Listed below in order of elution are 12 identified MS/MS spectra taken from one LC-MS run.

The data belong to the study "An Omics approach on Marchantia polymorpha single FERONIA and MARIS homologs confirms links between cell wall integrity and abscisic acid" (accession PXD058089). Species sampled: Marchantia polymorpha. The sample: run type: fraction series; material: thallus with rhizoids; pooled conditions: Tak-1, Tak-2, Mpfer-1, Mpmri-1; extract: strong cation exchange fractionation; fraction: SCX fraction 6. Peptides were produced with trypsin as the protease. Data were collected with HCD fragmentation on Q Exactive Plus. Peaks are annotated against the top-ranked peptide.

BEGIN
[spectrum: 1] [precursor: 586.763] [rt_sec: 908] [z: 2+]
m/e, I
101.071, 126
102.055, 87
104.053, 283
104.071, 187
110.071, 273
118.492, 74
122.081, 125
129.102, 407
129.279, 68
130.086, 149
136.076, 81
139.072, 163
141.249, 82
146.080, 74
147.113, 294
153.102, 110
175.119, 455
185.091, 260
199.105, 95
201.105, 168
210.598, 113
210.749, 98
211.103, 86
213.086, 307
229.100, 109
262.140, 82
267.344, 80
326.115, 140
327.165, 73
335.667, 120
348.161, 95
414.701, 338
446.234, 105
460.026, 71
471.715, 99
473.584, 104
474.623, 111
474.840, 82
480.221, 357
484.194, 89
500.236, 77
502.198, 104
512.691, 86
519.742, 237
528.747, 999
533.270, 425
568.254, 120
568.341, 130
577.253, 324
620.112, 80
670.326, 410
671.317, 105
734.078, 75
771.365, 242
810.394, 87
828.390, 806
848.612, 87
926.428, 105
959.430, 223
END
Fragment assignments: y_1 +R (175.119), y_4 +AAE (446.234), y_5 +S (533.270), y_6 +H (670.326), y_6^2+ (335.667), y_7 +T (771.365), y_8 +G (828.390), y_8^2+ (414.701), y_9 +M (959.430), y_9^2+ (480.221), y_10^2+ +P (528.747), b_2 +DP (213.086), b_5 +MGT (502.198), y_8-18 (810.394), y_9-17^2+ (471.715), y_10-18^2+ (519.742), b_3-18 (326.115), a_2 (185.091), prec-18^2+ (577.253), PM-28 internal (201.105), PM internal (229.100), imm E (102.055), imm M (104.053), imm H (110.071)
Peptide candidates:
1. DPMGTHSAAER with an M+1 precursor: 99%
Share of listed intensity explained: 64%; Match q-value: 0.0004; Precursor neutral mass: 1171.511 Da (M+1 peak)

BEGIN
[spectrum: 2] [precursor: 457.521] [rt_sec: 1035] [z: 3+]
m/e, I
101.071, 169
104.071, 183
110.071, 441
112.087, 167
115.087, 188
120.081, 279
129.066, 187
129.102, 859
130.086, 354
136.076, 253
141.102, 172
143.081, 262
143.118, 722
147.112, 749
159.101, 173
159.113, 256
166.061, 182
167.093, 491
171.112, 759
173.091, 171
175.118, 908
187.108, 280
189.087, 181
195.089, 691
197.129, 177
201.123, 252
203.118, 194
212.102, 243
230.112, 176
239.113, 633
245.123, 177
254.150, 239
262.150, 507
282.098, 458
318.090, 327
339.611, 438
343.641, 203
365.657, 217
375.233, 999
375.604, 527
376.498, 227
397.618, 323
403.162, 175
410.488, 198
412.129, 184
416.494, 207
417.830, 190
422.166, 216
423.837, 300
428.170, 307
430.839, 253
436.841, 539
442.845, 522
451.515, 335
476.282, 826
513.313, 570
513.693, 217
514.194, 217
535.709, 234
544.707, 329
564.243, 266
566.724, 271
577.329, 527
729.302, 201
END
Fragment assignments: y_1 +R (175.118), y_2 +S (262.150), y_3 +L (375.233), y_4 +T (476.282), y_5 +T (577.329), y_6^2+ +D(+37.95) (365.657), y_10^2+ (566.724), y_11^3+ +H (423.837), b_2 +TH (239.113), b_7^2+ (397.618), y_2-17 (245.123), prec-18^3+ (451.515), imm H (110.071), imm R-17 (112.087)
Peptide candidates:
1. THDTADDTTLSR plus a calcium ion in place of two protons (+37.947 Da), site not determined: 90%
Species: Marchantia polymorpha; Precursor neutral mass: 1369.541 Da

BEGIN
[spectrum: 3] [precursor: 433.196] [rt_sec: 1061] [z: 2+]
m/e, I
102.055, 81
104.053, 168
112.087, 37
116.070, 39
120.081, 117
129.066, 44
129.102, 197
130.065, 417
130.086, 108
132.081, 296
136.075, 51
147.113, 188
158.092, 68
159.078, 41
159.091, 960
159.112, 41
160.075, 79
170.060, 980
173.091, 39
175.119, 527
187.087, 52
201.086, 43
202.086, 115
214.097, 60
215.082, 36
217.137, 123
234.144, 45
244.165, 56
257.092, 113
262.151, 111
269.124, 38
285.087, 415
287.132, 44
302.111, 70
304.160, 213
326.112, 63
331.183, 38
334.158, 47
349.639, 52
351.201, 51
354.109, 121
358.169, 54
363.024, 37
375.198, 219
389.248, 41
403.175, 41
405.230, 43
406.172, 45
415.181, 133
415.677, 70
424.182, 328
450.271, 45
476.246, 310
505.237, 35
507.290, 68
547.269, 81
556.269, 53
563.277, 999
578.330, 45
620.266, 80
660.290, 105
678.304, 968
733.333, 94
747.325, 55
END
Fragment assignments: y_1 +R (175.119), y_2 +E (304.160), y_3 +A (375.198), y_4 +T (476.246), y_5 +S (563.277), y_6 +D (678.304), b_2 +WD (302.111), y_1-17 (158.092), y_2-17 (287.132), y_3-17 (358.169), y_6-18 (660.290), prec-17^2+ (424.182), TA internal (173.091), AE internal (201.086), imm E (102.055), imm R-17 (112.087), imm W (159.091)
Peptide candidates:
1. WDSTAER with an M+1 precursor: 99%
Share of listed intensity explained: 49%; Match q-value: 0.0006; Species: Marchantia polymorpha; Precursor neutral mass: 864.377 Da (M+1 peak)

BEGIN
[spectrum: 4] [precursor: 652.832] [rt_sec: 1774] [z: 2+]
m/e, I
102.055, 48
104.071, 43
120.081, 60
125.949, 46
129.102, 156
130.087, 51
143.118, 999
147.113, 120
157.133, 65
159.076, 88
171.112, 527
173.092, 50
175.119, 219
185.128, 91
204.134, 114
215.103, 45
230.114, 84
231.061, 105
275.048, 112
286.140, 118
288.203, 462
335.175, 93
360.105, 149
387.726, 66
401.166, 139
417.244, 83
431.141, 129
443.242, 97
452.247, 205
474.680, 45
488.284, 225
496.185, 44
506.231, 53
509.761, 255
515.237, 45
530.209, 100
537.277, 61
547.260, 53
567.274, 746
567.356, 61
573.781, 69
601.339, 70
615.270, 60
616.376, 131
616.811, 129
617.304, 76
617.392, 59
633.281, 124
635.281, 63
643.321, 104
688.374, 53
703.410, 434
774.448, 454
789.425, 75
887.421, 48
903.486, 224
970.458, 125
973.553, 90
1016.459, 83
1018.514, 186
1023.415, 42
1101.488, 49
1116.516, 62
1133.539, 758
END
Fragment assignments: y_1 +R (175.119), y_2 +L (288.203), y_3 +E (417.244), y_4 +A (488.284), y_5 +K (616.376), y_6 +S (703.410), y_7 +A (774.448), y_7^2+ (387.726), y_8 +E (903.486), y_8^2+ (452.247), y_9 +D (1018.514), y_9^2+ (509.761), y_10 +D (1133.539), y_10^2+ (567.274), y_11^2+ +V (616.811), b_2 +AV (171.112), b_3 +D (286.140), b_4 +D (401.166), b_5 +E (530.209), b_9 (887.421), b_10 +E (1016.459), y_8-18^2+ (443.242), y_10-17 (1116.516), a_2 (143.118), prec-18^2+ (643.321), AS internal (159.076), VD internal (215.103), DD internal (231.061), DDE internal (360.105), DDEA internal (431.141), imm E (102.055)
Peptide candidates:
1. AVDDEASKAELR with an M+1 precursor: 99%
Share of listed intensity explained: 76%; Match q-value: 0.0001; Species: Marchantia polymorpha; Precursor neutral mass: 1303.649 Da (M+1 peak)

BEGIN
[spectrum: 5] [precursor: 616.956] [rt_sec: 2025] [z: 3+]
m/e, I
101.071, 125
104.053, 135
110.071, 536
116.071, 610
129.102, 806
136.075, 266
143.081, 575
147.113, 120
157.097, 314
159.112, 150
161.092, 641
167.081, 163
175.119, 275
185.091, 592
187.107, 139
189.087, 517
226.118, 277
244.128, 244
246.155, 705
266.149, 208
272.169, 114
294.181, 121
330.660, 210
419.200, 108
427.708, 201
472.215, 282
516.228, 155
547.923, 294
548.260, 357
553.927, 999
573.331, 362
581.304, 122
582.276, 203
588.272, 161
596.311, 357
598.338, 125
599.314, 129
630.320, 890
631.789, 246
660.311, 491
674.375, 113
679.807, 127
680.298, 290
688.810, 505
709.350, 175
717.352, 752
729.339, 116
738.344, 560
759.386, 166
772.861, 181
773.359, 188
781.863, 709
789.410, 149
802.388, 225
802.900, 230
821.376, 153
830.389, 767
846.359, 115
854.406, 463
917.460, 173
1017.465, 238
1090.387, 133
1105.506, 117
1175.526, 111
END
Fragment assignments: y_1 +R (175.119), y_5 (630.320), y_6 +S (717.352), y_7 +H (854.406), y_7^2+ (427.708), y_8 +Y (1017.465), y_10 +SA (1175.526), y_10^2+ (588.272), y_11^2+ +S (631.789), y_12^2+ +N (688.810), y_13^2+ +V (738.344), y_14^2+ +S (781.863), y_15^2+ +P (830.389), y_15^3+ (553.927), b_2 +ST (189.087), y_7-17^2+ (419.200), y_12-18^2+ (679.807), y_12-17^2+ (680.298), y_13-18^2+ (729.339), y_14-18^2+ (772.861), y_15-18^2+ (821.376), a_2 (161.092), PS-28 internal (157.097), SV-28 internal (159.112), PS-18 internal (167.081), PS internal (185.091), SV internal (187.107), imm Q (101.071), imm H (110.071), imm Y (136.075), y_14-18^2+ isotope (773.359)
Peptide candidates:
1. STPSVNSSAYHSPETQR with an M+1 precursor: 99%
Share of listed intensity explained: 57%; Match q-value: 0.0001; Precursor neutral mass: 1847.846 Da (M+1 peak)

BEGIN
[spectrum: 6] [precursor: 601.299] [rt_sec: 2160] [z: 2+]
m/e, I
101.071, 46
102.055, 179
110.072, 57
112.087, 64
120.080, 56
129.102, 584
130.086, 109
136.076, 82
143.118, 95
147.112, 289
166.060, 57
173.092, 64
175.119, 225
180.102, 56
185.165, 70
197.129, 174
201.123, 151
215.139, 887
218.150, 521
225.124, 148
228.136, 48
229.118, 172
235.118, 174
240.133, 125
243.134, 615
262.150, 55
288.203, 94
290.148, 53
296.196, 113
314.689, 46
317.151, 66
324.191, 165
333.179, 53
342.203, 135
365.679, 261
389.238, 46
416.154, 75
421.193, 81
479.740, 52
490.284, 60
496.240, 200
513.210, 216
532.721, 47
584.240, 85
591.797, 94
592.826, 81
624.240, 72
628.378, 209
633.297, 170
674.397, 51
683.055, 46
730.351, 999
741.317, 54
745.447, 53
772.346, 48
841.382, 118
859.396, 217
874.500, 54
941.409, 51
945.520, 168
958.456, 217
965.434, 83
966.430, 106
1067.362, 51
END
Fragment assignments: y_1 +K (147.112), y_2 +A (218.150), y_3 +D (333.179), y_4 +Y (496.240), y_5 +H (633.297), y_5^2+ (317.151), y_6 +P (730.351), y_6^2+ (365.679), y_7 +E (859.396), y_8 +V (958.456), y_8^2+ (479.740), b_2 +EL (243.134), b_3 +V (342.203), y_1-18 (129.102), y_1-17 (130.086), y_2-17 (201.123), y_7-18 (841.382), y_7-18^2+ (421.193), b_2-18 (225.124), b_3-18 (324.191), b_8-18 (965.434), a_1 (102.055), a_2 (215.139), prec-18^2+ (591.797), VE internal (229.118), PH internal (235.118), HYD internal (416.154), PHYD internal (513.210), imm H (110.072), imm Y (136.076), b_8-18 isotope (966.430)
Peptide candidates:
1. ELVEPHYDAK with an M+1 precursor: 99%
Share of listed intensity explained: 74%; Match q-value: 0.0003; Species: Marchantia polymorpha; Precursor neutral mass: 1200.583 Da (M+1 peak)

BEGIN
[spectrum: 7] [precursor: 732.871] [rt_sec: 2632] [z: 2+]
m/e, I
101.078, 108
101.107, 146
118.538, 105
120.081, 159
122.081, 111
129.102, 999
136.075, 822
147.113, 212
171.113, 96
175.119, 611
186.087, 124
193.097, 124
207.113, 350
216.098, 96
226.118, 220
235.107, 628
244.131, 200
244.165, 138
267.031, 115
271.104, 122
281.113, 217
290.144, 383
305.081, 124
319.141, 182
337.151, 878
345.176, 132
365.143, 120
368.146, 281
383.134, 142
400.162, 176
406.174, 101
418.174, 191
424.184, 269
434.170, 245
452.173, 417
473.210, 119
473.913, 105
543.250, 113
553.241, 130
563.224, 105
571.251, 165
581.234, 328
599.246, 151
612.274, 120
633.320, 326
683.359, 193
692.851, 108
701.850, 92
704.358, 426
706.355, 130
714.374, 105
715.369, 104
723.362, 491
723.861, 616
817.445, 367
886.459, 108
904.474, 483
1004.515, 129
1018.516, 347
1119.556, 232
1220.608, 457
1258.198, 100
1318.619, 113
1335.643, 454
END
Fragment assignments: y_1 +R (175.119), y_2 +D (290.144), y_5 +TLE (633.320), y_6 +A (704.358), y_7 +L (817.445), y_8 +S (904.474), y_9 +N (1018.516), y_10 +T (1119.556), y_11 +T (1220.608), y_12 +D (1335.643), b_2 +KD (244.131), b_3 +T (345.176), y_8-18 (886.459), y_12-17 (1318.619), b_2-18 (226.118), a_1 (101.107), prec-18^2+ (723.362), prec-17^2+ (723.861)
Peptide candidates:
1. KDTTNSLATLEDR with an M+1 precursor: 99%
Share of listed intensity explained: 38%; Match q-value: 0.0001; Precursor neutral mass: 1463.727 Da (M+1 peak)

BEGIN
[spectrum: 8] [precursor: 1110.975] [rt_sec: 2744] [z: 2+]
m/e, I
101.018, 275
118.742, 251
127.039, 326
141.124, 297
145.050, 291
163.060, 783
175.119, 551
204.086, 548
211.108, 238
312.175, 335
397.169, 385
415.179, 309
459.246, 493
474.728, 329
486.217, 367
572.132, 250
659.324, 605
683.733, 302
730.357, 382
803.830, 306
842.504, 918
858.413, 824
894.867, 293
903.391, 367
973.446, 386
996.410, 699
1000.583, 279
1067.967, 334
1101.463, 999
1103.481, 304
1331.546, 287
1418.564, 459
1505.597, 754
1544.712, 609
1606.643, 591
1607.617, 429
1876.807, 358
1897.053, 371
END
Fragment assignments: y_1 +R (175.119), y_2 +H (312.175), y_3 +F (459.246), y_5 +EA (659.324), y_6 +A (730.357), y_8 +GA (858.413), y_9 +D (973.446), y_12 +NDE (1331.546), y_13 +S (1418.564), y_14 +S (1505.597), y_15 +T (1606.643), y_15^2+ (803.830), y_17^2+ +AQ (903.391), y_19^2+ +AD (996.410), b_4 (415.179), b_5 +A (486.217), y_17-17^2+ (894.867), b_2-18 (211.108), b_4-18 (397.169), prec-18^2+ (1101.463)
Peptide candidates:
1. EVADAQTSSNDEDGAAEAFHR with an M+1 precursor: 99%
Share of listed intensity explained: 57%; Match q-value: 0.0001; Precursor neutral mass: 2219.935 Da (M+1 peak)

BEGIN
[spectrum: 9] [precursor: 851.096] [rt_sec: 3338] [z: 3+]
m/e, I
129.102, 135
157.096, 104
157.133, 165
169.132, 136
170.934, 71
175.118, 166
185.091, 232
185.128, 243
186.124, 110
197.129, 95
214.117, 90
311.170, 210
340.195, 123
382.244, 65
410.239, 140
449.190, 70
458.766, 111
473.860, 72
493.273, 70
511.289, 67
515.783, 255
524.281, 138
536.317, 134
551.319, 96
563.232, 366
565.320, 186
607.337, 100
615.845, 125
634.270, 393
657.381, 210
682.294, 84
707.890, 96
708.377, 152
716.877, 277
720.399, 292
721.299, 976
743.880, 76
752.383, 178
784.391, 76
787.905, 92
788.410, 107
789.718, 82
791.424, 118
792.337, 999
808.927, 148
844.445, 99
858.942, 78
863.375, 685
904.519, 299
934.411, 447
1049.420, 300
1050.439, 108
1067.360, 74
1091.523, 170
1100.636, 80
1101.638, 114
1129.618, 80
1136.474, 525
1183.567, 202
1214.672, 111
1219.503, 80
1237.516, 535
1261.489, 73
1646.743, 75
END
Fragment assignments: y_1 +R (175.118), y_3 +C(+57.02)N (449.190), y_4 +N (563.232), y_5 +A (634.270), y_6 +S (721.299), y_7 +A (792.337), y_8 +A (863.375), y_9 +A (934.411), y_10 +D (1049.420), y_11 +S (1136.474), y_12 +T (1237.516), y_16 (1646.743), y_21^2+ (1091.523), y_23^2+ +PS (1183.567), b_2 +IA (185.128), b_9 (904.519), b_11 +PV (1100.636), b_12 +N (1214.672), b_13^2+ +V (657.381), b_14^2+ +T (707.890), b_16^2+ +SD (808.927), b_17^2+ +A (844.445), y_12-18 (1219.503), b_8-17 (788.410), a_2 (157.133), PS-28 internal (157.096), PV-28 internal (169.132), PS internal (185.091), VN-28 internal (186.124), PV internal (197.129), VN internal (214.117), PVN internal (311.170), PNK internal (340.195), VPVN internal (410.239), PSPNK internal (524.281), PNKPV internal (536.317), b_11 isotope (1101.638)
Peptide candidates:
1. IAPSPNKPVPVNVTSDAAASANC(+57.02)NR with an M+1 precursor: 99%
Share of listed intensity explained: 74%; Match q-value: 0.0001; Precursor neutral mass: 2550.266 Da (M+1 peak)

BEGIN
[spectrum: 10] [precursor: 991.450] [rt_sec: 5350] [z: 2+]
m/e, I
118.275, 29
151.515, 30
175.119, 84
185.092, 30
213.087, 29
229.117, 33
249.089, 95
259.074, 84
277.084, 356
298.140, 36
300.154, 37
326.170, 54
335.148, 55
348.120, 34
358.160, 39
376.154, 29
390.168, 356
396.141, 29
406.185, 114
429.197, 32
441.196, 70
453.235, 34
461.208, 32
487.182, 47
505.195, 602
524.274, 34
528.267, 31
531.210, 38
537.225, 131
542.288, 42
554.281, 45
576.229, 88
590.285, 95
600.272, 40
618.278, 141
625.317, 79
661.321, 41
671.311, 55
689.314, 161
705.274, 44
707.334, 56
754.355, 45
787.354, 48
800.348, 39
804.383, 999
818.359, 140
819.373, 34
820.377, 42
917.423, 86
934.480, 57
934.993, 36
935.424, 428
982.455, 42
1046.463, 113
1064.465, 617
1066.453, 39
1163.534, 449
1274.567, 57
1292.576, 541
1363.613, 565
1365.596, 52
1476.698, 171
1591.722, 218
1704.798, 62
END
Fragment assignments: y_1 +R (175.119), y_2 +C(+57.02) (335.148), y_3 +A (406.185), y_4 +M (537.225), y_6 +GL (707.334), y_7 +P (804.383), y_8 +M (935.424), y_9 +E (1064.465), y_10 +V (1163.534), y_11 +E (1292.576), y_12 +A (1363.613), y_13 +L (1476.698), y_14 +D (1591.722), y_15 +L (1704.798), b_2 +M(+15.99)E (277.084), b_3 +L (390.168), b_4 +D (505.195), b_5 +L (618.278), b_6 +A (689.314), b_7 +E (818.359), b_8 +V (917.423), b_9 +E (1046.463), b_11 +MP (1274.567), y_7-17 (787.354), b_2-64 (213.087), b_2-18 (259.074), b_3-64 (326.170), b_4-64 (441.196), b_4-18 (487.182), b_5-64 (554.281), b_5-18 (600.272), b_6-64 (625.317), b_6-18 (671.311), b_7-64 (754.355), b_7-18 (800.348), a_2 (249.089), a_5 (590.285), a_6 (661.321), LD internal (229.117), DLA internal (300.154), ELD internal (358.160), DLAE internal (429.197)
Peptide candidates:
1. M(+15.99)ELDLAEVEMPGLMAC(+57.02)R with an M+1 precursor: 99%
Share of listed intensity explained: 90%; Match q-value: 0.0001; Species: Marchantia polymorpha; Precursor neutral mass: 1980.885 Da (M+1 peak)

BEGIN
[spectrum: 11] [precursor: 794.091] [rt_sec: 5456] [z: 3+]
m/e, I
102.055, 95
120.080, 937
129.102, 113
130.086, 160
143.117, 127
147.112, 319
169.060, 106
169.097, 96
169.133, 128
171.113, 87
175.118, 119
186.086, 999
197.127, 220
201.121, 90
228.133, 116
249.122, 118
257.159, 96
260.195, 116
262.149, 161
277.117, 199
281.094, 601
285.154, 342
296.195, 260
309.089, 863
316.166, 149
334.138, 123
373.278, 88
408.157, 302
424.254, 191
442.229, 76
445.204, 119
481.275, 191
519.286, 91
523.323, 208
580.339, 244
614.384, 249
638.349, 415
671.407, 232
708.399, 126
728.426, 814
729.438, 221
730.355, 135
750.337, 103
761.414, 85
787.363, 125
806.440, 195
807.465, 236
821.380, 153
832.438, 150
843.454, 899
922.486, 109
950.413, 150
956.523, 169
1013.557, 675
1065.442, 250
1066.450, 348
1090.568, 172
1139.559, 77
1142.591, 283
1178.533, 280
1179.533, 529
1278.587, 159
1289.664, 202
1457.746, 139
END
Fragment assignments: y_1 +K (147.112), y_2 +I (260.195), y_3 +L (373.278), y_6 +PGS (614.384), y_7 +G (671.407), y_8 +G (728.426), y_9 +D (843.454), y_10 +L (956.523), y_11 +G (1013.557), y_12 +E (1142.591), y_13 +F (1289.664), y_15 +PA (1457.746), b_2 +AN (186.086), b_3 +V (285.154), b_5 +PV (481.275), b_6 +V (580.339), b_7 +Q (708.399), b_8 +V (807.465), b_9 +D (922.486), b_11 +PA (1090.568), y_1-18 (129.102), y_1-17 (130.086), b_2-17 (169.060), a_3 (257.159), GL-28 internal (143.117), PA internal (169.097), VP-28 internal (169.133), GL internal (171.113), VP internal (197.127), SL internal (201.121), VQ internal (228.133), FE-28 internal (249.122), FE internal (277.117), VPV internal (296.195), PAF internal (316.166), FEG internal (334.138), PVVQ internal (424.254), VQVD internal (442.229), PAFE internal (445.204), PVVQV internal (523.323), PVVQVD internal (638.349), imm E (102.055), imm F (120.080)
Peptide candidates:
1. ANVPVVQVDPAFEGLDGGPGSLIK with an M+1 precursor: 99%
Share of listed intensity explained: 68%; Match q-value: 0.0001; Species: Marchantia polymorpha; Precursor neutral mass: 2379.251 Da (M+1 peak)

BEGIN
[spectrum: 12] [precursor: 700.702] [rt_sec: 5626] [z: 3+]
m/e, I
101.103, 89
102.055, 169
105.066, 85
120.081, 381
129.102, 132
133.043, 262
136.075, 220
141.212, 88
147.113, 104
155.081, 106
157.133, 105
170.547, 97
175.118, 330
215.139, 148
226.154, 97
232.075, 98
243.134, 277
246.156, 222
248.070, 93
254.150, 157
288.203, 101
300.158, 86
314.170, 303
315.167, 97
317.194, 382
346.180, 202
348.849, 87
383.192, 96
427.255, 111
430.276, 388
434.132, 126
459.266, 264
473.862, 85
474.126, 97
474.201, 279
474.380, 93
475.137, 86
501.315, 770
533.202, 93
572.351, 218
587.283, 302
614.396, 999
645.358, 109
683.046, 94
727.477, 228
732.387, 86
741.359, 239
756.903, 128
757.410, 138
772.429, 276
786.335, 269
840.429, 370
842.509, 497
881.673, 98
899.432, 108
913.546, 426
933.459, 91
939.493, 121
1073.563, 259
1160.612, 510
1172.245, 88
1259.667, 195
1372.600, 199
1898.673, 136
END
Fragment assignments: y_1 +R (175.118), y_2 +A (246.156), y_3 +A (317.194), y_4 +L (430.276), y_5 +A (501.315), y_6 +L (614.396), y_7 +I (727.477), y_8 +D (842.509), y_9 +A (913.546), y_10 +C(+57.02) (1073.563), y_11 +S (1160.612), y_12 +V (1259.667), y_15^2+ +PGV (756.903), b_2 +IE (243.134), b_3 +A (314.170), b_4 +L (427.255), b_5 +C(+57.02) (587.283), b_7 +PG (741.359), b_8 +V (840.429), b_9 +V (939.493), a_2 (215.139), PG internal (155.081), C(+57.02)A internal (232.075), SC(+57.02) internal (248.070), PGV internal (254.150), SC(+57.02)AD internal (434.132), EALC(+57.02) internal (474.201), imm E (102.055), imm C(cam) (133.043), y_15^2+ isotope (757.410)
Peptide candidates:
1. IEALC(+57.02)PGVVSC(+57.02)ADILALAAR with an M+1 precursor: 99%
Share of listed intensity explained: 65%; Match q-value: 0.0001; Precursor neutral mass: 2099.084 Da (M+1 peak)